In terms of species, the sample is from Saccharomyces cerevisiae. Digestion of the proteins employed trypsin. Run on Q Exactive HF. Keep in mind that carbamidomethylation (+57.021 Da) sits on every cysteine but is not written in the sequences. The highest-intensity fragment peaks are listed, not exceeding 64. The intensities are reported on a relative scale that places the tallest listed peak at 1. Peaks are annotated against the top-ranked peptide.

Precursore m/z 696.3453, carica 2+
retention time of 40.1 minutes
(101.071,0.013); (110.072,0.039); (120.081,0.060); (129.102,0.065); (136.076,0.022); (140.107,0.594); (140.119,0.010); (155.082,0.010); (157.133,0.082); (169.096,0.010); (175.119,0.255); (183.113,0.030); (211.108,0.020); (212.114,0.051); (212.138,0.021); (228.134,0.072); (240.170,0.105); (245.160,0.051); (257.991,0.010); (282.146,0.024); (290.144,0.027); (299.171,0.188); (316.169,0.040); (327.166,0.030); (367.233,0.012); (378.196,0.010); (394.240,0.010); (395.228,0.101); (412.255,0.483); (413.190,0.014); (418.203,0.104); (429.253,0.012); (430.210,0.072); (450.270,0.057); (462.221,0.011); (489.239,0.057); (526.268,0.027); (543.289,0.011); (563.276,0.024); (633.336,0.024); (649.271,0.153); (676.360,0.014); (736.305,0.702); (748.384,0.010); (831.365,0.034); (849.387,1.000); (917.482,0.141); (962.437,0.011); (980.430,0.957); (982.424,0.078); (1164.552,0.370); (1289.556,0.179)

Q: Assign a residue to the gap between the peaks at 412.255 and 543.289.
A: Gap 131.034: methionine (M), residue mass 131.040.

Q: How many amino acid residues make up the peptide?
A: Residues: 12.

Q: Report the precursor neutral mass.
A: Neutral mass = 2 × (m/z − 1.00728) = 1390.676 Da.

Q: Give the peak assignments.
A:
* 175.119 = y1
* 211.108 = b2-NH3
* 228.134 = b2
* 290.144 = y2
* 299.171 = internal-NK[Propionyl]
* 316.169 = internal-K[Propionyl]M
* 394.240 = b3-H2O
* 395.228 = b3-NH3
* 412.255 = b3
* 418.203 = y4
* 429.253 = internal-K[Propionyl]ML
* 430.210 = internal-NK[Propionyl]M
* 489.239 = y5
* 526.268 = b4-NH3
* 543.289 = b4
* 649.271 = y6
* 736.305 = y7
* 831.365 = y8-H2O
* 849.387 = y8
* 980.430 = y9
* 1164.552 = y10

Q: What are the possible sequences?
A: {"INK[Propionyl]MLSCAGADR": "90%"}

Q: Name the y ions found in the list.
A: y1, y2, y4, y5, y6, y7, y8, y9 and y10.

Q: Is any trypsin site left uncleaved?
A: Missed sites: 0.

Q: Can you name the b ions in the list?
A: b2, b3 and b4.